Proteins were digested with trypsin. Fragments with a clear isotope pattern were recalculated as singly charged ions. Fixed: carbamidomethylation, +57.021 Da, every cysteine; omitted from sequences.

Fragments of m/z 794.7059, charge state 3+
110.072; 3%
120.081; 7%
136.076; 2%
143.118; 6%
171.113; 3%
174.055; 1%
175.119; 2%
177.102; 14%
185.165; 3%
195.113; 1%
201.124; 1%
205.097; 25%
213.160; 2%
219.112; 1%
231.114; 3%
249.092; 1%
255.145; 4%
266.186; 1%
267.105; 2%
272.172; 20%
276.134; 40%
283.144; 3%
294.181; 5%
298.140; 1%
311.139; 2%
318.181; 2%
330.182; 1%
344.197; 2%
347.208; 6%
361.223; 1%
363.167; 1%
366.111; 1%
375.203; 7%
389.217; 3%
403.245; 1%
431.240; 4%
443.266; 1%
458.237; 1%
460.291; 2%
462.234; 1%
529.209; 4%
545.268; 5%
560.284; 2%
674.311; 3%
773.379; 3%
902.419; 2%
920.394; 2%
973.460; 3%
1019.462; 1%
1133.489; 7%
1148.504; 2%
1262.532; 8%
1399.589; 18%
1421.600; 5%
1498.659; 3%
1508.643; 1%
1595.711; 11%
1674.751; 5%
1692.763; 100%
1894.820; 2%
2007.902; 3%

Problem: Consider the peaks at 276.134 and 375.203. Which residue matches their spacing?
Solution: The gap comes to 99.069. The residue that fits is valine (V), residue mass 99.068.

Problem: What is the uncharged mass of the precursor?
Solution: 2381.096 Da, the result of (m/z minus 1.00728) times 3.

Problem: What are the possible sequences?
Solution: GFAVLSDPPVHECAEVESGEPR
Assignment confidence: confident

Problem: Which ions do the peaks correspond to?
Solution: [(1692.763, "y15"), (276.134, "b3"), (205.097, "b2"), (272.172, "y2"), (1399.589, "y12"), (177.102, "a2"), (1595.711, "y14"), (1262.532, "y11"), (1133.489, "y10"), (120.081, "imm. F"), (375.203, "b4"), (347.208, "a4"), (143.118, "internal AV-CO"), (545.268, "y5"), (1674.751, "y15-H2O"), (294.181, "internal PPV"), (255.145, "y2-NH3"), (431.240, "internal PPVH"), (773.379, "y7"), (1498.659, "y13"), (110.072, "imm. H"), (2007.902, "y18"), (171.113, "internal AV"), (674.311, "y6"), (185.165, "internal VL-CO"), (973.460, "y9"), (318.181, "internal FAV"), (560.284, "internal PPVHE"), (175.119, "y1"), (902.419, "y8"), (1894.820, "y17"), (213.160, "internal VL"), (195.113, "internal PP"), (458.237, "y4"), (201.124, "internal LS"), (219.112, "internal FA")]